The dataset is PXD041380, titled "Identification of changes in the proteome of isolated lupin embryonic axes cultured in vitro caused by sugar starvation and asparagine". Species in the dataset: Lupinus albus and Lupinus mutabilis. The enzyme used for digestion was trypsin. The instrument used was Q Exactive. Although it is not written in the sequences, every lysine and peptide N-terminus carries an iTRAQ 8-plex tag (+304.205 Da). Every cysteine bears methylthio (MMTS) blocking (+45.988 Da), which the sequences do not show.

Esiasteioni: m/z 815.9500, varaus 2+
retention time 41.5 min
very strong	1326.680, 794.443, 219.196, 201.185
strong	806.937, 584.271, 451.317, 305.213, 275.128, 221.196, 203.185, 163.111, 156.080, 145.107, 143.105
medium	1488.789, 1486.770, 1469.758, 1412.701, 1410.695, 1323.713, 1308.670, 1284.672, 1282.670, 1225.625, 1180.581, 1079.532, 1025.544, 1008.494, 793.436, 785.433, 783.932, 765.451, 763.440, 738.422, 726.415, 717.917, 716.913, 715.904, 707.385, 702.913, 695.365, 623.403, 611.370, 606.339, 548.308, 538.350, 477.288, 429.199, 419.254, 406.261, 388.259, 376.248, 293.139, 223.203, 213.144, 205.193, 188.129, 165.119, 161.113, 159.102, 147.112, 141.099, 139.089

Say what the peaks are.
451.317 is y(1) +K; 623.403 is y(3) +AT; 738.422 is y(4) +D; 1025.544 is y(6) +TW; 1225.625 is y(8) +AE; 406.261 is b(1) +T; 606.339 is b(3) +AE; 707.385 is b(4) +T; 1008.494 is b(6) +WD; 1079.532 is b(7) +A; 1180.581 is b(8) +T; 806.937 is precursor-H2O^2; 305.213 is cleaved tag

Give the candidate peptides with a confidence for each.
TAETWDATK
Reliability: near certain

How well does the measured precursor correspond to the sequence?
Using the theoretical m/z of 815.9485, one obtains an error of +1.9 ppm.

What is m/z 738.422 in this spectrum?
Assignment for m/z 738.422: y(4), i.e. the last 4 residues (DATK), charge 1+.

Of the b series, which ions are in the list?
b1, b3, b4, b6, b7 and b8.